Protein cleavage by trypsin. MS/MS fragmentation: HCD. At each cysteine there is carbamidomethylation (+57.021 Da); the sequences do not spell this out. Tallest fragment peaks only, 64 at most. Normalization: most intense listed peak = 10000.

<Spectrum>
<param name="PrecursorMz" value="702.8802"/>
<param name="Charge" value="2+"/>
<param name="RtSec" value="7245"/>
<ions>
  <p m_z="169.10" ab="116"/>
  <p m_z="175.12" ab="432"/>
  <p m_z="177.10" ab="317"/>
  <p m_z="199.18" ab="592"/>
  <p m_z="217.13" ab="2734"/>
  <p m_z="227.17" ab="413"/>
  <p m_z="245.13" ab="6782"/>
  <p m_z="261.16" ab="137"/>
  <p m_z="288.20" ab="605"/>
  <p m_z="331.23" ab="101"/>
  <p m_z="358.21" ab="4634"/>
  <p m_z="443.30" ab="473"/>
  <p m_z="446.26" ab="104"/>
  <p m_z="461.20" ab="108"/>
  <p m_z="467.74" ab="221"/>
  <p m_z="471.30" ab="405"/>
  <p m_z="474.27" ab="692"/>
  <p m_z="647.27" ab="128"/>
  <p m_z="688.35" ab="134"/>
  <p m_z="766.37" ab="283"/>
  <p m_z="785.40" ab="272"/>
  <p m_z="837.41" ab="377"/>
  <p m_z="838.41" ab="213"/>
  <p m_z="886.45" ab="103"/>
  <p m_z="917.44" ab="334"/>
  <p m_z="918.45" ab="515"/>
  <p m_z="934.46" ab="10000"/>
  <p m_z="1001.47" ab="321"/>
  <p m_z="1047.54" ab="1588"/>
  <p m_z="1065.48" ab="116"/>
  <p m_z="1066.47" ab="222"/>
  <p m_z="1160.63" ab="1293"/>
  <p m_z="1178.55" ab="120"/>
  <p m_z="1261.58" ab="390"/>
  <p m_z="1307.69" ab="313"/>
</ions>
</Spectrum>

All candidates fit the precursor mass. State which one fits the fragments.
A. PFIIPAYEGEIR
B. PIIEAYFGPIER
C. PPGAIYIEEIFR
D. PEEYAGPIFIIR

A

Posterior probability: 99%
Fragment matches:
ion	m/z
internal-PA	169.10
y1	175.12
internal-II-CO	199.18
a2	217.13
internal-II	227.17
b2	245.13
internal-FI	261.16
y2	288.20
b3	358.21
a4	443.30
internal-PAYE	461.20
y8(2+)	467.74
b4	471.30
y4	474.27
internal-PAYEGE	647.27
y6	766.37
y7	837.41
y8-NH3	917.44
y8	934.46
y9	1047.54
y10	1160.63
y11	1307.69